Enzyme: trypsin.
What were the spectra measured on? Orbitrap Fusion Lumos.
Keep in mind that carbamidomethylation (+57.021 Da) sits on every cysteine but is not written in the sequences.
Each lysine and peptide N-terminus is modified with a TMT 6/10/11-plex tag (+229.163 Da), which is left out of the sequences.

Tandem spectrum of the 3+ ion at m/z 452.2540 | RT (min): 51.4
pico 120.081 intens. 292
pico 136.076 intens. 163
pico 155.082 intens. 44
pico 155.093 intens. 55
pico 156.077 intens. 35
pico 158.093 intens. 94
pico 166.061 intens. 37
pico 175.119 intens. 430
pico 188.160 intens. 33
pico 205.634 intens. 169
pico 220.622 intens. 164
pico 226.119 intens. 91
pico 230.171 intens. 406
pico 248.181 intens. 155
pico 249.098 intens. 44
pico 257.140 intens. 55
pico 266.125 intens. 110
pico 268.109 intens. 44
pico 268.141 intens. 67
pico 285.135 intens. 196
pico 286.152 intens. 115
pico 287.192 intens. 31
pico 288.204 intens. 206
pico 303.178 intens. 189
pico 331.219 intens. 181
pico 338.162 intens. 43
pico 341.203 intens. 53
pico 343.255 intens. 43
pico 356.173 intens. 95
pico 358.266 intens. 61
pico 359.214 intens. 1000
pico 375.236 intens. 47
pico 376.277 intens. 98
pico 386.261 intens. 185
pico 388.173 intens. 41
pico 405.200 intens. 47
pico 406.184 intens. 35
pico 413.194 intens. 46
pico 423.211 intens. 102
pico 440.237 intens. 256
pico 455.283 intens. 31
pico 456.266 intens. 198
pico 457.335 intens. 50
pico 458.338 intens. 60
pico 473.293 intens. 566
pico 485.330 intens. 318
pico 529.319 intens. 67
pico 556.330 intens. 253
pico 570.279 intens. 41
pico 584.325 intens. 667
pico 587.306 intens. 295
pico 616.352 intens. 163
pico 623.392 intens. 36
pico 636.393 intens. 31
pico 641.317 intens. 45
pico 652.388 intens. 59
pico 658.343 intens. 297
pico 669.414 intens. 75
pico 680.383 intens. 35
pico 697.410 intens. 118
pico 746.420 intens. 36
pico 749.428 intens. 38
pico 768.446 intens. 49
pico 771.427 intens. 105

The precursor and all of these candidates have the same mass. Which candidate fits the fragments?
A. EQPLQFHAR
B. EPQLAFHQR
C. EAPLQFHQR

EPQLAFHQR, choice B. In terms of matched b and y ions, the counts are 6 for A, 12 for B and 7 for C.

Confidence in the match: very strong
Fragment ions:
175.119  y1
303.178  y2
440.237  y3
220.622  y3^2+
587.306  y4
658.343  y5
771.427  y6
359.214  b1
456.266  b2
584.325  b3
697.410  b4
768.446  b5
158.093  y1-NH3
286.152  y2-NH3
423.211  y3-NH3
570.279  y4-NH3
641.317  y5-NH3
680.383  b4-NH3
331.219  a1
556.330  a3
669.414  a4
226.119  int PQ
257.140  int FH-CO
266.125  int HQ
285.135  int FH
356.173  int AFH
413.194  int FHQ
120.081  immonium F
230.171  cleaved tag